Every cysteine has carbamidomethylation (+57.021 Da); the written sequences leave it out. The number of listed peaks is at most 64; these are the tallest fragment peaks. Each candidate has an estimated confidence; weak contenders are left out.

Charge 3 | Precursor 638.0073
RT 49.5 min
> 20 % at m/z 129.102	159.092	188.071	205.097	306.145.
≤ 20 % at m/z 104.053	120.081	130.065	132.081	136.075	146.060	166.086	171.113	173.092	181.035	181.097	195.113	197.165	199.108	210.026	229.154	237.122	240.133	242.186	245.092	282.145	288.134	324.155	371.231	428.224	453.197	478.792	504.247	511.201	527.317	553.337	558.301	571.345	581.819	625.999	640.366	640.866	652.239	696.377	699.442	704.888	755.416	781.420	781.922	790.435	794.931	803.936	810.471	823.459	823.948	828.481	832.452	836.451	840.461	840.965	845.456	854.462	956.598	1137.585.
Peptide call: KLETVKEKPPEEPTTW
Reliability: very strong, 99%
Next best: none found
Modified residues: none
Theoretical neutral mass: 1910.9989 Da
Mass error: +0.6 ppm
Explained intensity: 49%
Backbone bonds with an ion: 11 of 15
Protein match: WD repeat domain phosphoinositide-interacting protein 2 (WIPI2, Q9Y4P8)
Position in protein: 276-291
Species: Homo sapiens
Order taken from the database: K1-L2, T4-V5, P10-E11, P13-T14
Fragment assignments:
159.09  immonium W
171.11  internal PT-CO
181.10  internal PT-H2O
195.11  internal PP
199.11  internal PT
205.10  y1
242.19  b2
288.13  y2-H2O
306.15  y2
324.16  internal PPE
371.23  b3
453.20  internal PPEE
478.79  b8 2+
504.25  y4
527.32  b9 2+
553.34  b5-H2O
571.35  b5
640.37  b11 2+
640.87  b11 2+ isotope
696.38  b12-NH3 2+
699.44  b6
704.89  b12 2+
794.93  b14-H2O 2+
803.94  b14 2+
810.47  b7-H2O
828.48  b7
845.46  b15-H2O 2+
854.46  b15 2+

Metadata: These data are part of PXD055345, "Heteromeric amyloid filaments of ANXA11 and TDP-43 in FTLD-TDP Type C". The specimen is from Homo sapiens. The peptides come from proteins digested with chymotrypsin. Mass spectrometer: Q Exactive Plus. Fragmentation method: HCD.